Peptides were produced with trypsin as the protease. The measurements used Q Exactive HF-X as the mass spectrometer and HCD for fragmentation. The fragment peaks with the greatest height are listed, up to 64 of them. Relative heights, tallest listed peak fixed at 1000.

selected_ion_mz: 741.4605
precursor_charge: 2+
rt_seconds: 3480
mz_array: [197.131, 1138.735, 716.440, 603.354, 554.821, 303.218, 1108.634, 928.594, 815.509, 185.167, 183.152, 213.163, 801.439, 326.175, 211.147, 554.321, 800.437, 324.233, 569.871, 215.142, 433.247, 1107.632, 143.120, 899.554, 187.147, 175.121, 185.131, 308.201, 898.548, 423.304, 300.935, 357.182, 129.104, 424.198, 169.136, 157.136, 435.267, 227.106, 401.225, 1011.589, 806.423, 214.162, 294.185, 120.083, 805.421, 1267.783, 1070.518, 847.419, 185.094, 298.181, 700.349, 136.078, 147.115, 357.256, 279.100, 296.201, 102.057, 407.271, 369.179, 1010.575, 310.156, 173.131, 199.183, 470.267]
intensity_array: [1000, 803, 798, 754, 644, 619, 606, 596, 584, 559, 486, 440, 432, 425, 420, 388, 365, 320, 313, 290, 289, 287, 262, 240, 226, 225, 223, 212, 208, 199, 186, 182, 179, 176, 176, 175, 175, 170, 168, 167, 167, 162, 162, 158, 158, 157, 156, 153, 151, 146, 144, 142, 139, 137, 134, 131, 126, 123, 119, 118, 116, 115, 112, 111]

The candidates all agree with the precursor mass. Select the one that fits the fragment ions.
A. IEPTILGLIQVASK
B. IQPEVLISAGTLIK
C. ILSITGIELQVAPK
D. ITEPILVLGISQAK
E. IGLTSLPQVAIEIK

ITEPILVLGISQAK, listed as D.

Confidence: firm, 99%
Fragment matches: 147.12 = y1, 433.25 = y4, 603.35 = y6, 716.44 = y7, 815.51 = y8, 928.59 = y9, 1138.74 = y11, 569.87 = y11^2, 1267.78 = y12, 215.14 = b2, 554.32 = b5, 129.10 = y1-H2O, 197.13 = b2-H2O, 326.18 = b3-H2O, 187.15 = a2, 324.23 = int PIL, 423.30 = int PILV, 102.06 = imm(E)